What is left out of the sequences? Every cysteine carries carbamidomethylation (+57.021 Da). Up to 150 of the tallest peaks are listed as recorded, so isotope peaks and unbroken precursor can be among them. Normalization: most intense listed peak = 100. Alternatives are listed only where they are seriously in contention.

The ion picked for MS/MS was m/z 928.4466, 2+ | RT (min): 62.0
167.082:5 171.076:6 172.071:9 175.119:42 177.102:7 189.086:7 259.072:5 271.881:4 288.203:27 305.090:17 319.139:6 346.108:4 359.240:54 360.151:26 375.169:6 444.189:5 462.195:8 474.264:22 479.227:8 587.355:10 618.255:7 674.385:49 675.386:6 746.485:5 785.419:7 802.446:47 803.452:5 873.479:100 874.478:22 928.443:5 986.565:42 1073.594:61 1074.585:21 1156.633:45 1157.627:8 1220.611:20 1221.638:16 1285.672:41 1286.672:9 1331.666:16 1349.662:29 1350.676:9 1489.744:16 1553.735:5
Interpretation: STNGFEM(+15.99)SLAQSLDAIR
How sure: confident, 99%
Formula: C77H126N22O29S
Calculated monoisotopic mass: 1854.8782 Da
Bonds covered: 15 of 16
From protein: Aminopeptidase (SMACR_00380, A0A8S8ZP02)
Protein positions: 932-948
Organism: Sordaria macrospora
Order taken from the database: S1-T2
Fragment ions:
| m/z | ion |
|---|---|
| 171.076 | b2-H2O |
| 172.071 | internal NG |
| 175.119 | y1 |
| 189.086 | b2 |
| 288.203 | y2 |
| 319.139 | internal NGF |
| 359.240 | y3 |
| 360.151 | b4 |
| 474.264 | y4 |
| 587.355 | y5 |
| 618.255 | b6-H2O |
| 674.385 | y6 |
| 675.386 | y6 13C |
| 785.419 | y7-NH3 |
| 802.446 | y7 |
| 803.452 | y7 13C |
| 873.479 | y8 |
| 874.478 | y8 13C |
| 928.443 | precursor++ |
| 986.565 | y9 |
| 1073.594 | y10 |
| 1156.633 | y11-CH4SO |
| 1157.627 | y11-CH4SO 13C |
| 1220.611 | y11 |
| 1285.672 | y12-CH4SO |
| 1286.672 | y12-CH4SO 13C |
| 1331.666 | y12-H2O |
| 1349.662 | y12 |
| 1350.676 | y12 13C |
| 1553.735 | y14 |

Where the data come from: Sample from Sordaria macrospora. Recorded for this sample: genotype: wild type; medium: SWG medium. Cleaved with trypsin. Spectra from Q Exactive HF, fragmentation method HCD.